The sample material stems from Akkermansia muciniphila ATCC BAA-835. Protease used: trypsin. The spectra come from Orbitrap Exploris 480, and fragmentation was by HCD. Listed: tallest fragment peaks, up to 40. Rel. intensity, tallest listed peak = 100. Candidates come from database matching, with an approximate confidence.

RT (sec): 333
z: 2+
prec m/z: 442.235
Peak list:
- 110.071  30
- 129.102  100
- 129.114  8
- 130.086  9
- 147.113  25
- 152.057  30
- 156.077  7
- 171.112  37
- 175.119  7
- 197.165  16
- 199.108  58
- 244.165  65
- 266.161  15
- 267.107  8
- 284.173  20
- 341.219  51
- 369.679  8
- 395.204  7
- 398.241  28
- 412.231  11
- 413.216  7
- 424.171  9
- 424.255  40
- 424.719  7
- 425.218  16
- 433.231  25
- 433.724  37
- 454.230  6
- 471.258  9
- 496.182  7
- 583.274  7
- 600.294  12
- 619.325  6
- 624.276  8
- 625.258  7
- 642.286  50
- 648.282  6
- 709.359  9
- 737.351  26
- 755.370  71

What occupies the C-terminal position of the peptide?
It is lysine (K).

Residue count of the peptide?
Its length is 7 residues.

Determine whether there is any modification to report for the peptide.
No, none.

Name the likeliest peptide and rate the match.
KINDEHK, very high, 99%

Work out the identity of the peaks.
110.07 is Imm-H, 129.10 is y1-H2O, 130.09 is y1-NH3, 147.11 is y1, 266.16 is y2-H2O, 284.17 is y2, 369.68 is y6-NH3++, 395.20 is y3-H2O, 413.22 is y3, 433.23 is precursor-H2O++, 433.72 is precursor-NH3++, 454.23 is b4-NH3, 471.26 is b4, 496.18 is internal NDEH, 583.27 is b5-NH3, 600.29 is b5, 624.28 is y5-H2O, 625.26 is y5-NH3, 642.29 is y5, 755.37 is y6

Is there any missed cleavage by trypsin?
1 missed: after K1.

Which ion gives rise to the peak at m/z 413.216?
The peak at m/z 413.216 is the ion y3, which here means the last 3 residues (EHK), charge 1+.